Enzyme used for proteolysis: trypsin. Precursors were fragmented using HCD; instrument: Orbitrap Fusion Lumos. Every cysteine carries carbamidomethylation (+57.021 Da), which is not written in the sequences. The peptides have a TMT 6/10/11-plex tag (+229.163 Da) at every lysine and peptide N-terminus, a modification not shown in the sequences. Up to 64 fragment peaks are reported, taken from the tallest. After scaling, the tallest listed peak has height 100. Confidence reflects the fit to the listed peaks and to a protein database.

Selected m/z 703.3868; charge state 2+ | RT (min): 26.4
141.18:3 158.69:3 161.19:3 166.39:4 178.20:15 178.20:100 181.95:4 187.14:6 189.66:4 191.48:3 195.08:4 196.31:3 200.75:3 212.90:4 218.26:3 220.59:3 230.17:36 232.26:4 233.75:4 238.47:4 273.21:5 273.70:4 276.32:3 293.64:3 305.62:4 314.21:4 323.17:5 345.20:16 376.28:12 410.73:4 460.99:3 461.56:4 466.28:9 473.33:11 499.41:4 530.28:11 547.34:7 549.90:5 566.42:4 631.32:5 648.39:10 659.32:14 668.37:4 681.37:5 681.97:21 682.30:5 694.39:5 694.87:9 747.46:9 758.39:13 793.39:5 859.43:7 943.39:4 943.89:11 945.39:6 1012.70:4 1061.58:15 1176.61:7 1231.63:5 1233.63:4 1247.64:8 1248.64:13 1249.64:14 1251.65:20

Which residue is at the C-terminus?
It is lysine (K).

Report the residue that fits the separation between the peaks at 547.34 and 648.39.
The spacing comes out at 101.05. That corresponds to threonine (T), residue mass 101.05.

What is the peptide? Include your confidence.
DGQEVTGNK
Confidence in the match: very strong
Competing matches: none

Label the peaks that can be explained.
230.17: cleaved tag
345.20: b1+
376.28: y1+
530.28: b3+
547.34: y3+
631.32: a4+
648.39: y4+
659.32: b4+
694.39: precursor-H2O++
694.87: precursor-NH3++
747.46: y5+
758.39: b5+
859.43: b6+
1061.58: y8+

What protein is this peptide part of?
Rho GTPase-activating protein 6 (Arhgap6, O54834), residues 542 to 550.

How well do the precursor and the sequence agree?
Calc. m/z 703.3880, error -1.7 ppm.

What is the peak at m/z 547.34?
m/z 547.34 is y3+: the last 3 residues (GNK), charge 1+.